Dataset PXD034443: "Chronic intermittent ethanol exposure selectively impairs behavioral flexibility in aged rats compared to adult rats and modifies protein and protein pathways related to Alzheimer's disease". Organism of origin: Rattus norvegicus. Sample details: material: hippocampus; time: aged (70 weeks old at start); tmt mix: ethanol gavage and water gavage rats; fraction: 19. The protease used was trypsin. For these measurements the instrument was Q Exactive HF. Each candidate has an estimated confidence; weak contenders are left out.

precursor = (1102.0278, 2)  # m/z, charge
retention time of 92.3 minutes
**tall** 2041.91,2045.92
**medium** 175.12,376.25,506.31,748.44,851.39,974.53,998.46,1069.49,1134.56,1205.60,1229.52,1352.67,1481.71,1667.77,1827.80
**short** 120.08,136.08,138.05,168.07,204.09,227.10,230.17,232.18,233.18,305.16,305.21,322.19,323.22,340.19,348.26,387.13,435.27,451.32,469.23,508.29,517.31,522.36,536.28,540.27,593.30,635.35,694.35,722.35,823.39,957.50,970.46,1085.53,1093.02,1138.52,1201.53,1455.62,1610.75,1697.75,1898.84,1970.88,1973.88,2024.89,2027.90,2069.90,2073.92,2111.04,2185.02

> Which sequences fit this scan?
(tmtpro)-AC(cam)GEEFAC(cam)PELEALFR
Confidence: 99%

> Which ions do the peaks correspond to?
175.12,y1
322.19,y2
435.27,y3
506.31,y4
635.35,y5
748.44,y6
974.53,y8
1134.56,y9
1205.60,y10
1352.67,y11
1481.71,y12
1610.75,y13
1667.77,y14
1827.80,y15
376.25,b1
536.28,b2
593.30,b3
722.35,b4
851.39,b5
998.46,b6
1069.49,b7
1229.52,b8
1455.62,b10
1697.75,b12
305.16,y2-NH3
957.50,y8-NH3
348.26,a1
508.29,a2
694.35,a4
823.39,a5
970.46,a6
1201.53,a8
1093.02,precursor-H2O++
227.10,internal PE
340.19,internal PEL
387.13,internal C(cam)PE
469.23,internal PELE
540.27,internal PELEA
120.08,imm. F
305.21,tag ion